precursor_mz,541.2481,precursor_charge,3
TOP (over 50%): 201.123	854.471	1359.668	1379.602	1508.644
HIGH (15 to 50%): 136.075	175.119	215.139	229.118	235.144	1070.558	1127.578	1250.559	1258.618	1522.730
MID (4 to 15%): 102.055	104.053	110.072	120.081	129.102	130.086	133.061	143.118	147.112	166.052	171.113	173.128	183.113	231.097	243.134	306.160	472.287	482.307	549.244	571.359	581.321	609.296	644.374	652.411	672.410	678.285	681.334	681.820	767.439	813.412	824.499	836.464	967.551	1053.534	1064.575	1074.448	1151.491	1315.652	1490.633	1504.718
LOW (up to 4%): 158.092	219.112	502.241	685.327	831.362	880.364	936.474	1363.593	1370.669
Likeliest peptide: IEEVRDAMENEMR - 0.99
Formula: C64H108N20O25S2 | Precursor error: -0.7 ppm | Matched intensity: 32% | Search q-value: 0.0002 | Protein's organism: Homo sapiens | Residues the ladder does not order: R5-D6, N10-E11
Peak assignments: 102.055 [imm E], 104.053 [imm M], 158.092 [y1-NH3], 175.119 [y1], 215.139 [a2], 243.134 [b2], 306.160 [y2], 549.244 [y4], 678.285 [y5], 813.412 [b7], 880.364 [y7], 1151.491 [y9], 1250.559 [y10], 1379.602 [y11], 1490.633 [y12-H2O], 1508.644 [y12]

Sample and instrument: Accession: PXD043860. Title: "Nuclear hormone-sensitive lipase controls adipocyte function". The sample derives from Homo sapiens. The protease used was trypsin. Spectra were acquired on Q Exactive. Processing: isotope clusters collapsed and converted to charge 1; other peaks left as measured.